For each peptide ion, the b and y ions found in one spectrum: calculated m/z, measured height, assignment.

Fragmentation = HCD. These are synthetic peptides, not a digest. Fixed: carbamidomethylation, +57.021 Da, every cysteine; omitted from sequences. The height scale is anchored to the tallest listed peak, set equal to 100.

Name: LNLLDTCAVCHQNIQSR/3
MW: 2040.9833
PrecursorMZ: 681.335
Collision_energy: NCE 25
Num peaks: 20
228.1343 56 b2
262.1510 1 y2
341.2183 28 b3
390.2096 2 y3
454.3024 4 b4
521.7460 2 y8++
569.3293 2 b5
571.2802 3 y9++
606.7988 4 y10++
617.3365 2 y5
686.8141 10 y11++
737.3379 25 y12++
745.3951 3 y6
794.8514 100 y13++
851.3934 77 y14++
882.4540 3 y7
907.9354 57 y15++
964.9569 15 y16++
1042.4847 5 y8
1141.5531 1 y9

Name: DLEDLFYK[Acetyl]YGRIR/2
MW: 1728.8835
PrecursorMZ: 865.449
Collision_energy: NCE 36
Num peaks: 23
175.1190 30 y1
229.1183 43 b2
288.2030 8 y2
358.1609 26 b3
417.7509 4 y6++
444.3041 1 y3
473.1878 36 b4
499.2825 8 y7++
501.3256 5 y4
572.8167 13 y8++
586.2719 8 b5
629.3588 100 y9++
664.3889 10 y5
686.8723 25 y10++
733.3403 4 b6
751.3936 10 y11++
807.9355 56 y12++
834.4944 8 y6
997.5578 12 y7
1144.6262 12 y8
1257.7102 3 y9
1372.7372 4 y10
1442.6951 6 b11

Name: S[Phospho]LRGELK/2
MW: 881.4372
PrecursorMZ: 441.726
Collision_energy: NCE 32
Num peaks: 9
147.1128 100 y1
260.1969 100 y2
301.6847 3 y5++
358.2267 46 y6++
437.1908 2 b3
446.2609 6 y4
602.3621 5 y5
623.2549 17 b5
736.3389 4 b6

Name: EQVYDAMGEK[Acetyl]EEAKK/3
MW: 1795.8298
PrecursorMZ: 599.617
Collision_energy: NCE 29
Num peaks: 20
147.1128 7 y1
258.1085 12 b2
275.2078 4 y2
346.2449 5 y3
357.1768 4 b3
387.7214 1 y6++
475.2875 4 y4
480.7535 13 y8++
546.2737 20 y9++
581.7922 39 y10++
604.3301 7 y5
639.3057 63 y11++
720.8374 100 y12++
770.3716 46 y13++
774.4356 8 y6
903.4782 6 y7
960.4996 37 y8
1091.5402 13 y9
1162.5773 8 y10
1277.6042 9 y11

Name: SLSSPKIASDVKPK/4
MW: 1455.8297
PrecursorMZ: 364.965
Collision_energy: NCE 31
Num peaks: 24
147.1128 23 y1
201.1234 31 b2
236.1681 44 y4++
244.1656 100 y2
293.6816 3 y5++
337.1976 7 y6++
361.5571 21 y10+++
372.2605 35 y3
372.7162 4 y7++
390.5678 6 y11+++
419.5785 3 y12+++
429.2582 4 y8++
471.3289 22 y4
493.3057 18 y9++
541.8320 45 y10++
585.3481 11 y11++
586.3559 18 y5
600.3351 2 b6
628.8641 6 y12++
673.3879 23 y6
713.4192 2 b7
744.4250 37 y7
857.5091 40 y8
985.6041 5 y9

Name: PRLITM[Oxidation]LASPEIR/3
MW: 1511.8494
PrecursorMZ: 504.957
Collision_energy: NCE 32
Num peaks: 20
175.1190 11 y1
254.1611 3 b2
257.6528 20 y4++
288.2030 27 y2
291.1921 6 b5++
301.1689 7 y5++
364.7098 43 b6++
367.2452 3 b3
417.2456 6 y3
421.2519 7 b7++
480.3293 13 b4
500.2864 3 b9++
514.2984 51 y4
581.3770 15 b5
601.3304 100 y5
672.3675 52 y6
728.4124 54 b6
785.4516 19 y7
841.4964 15 b7
912.5335 5 b8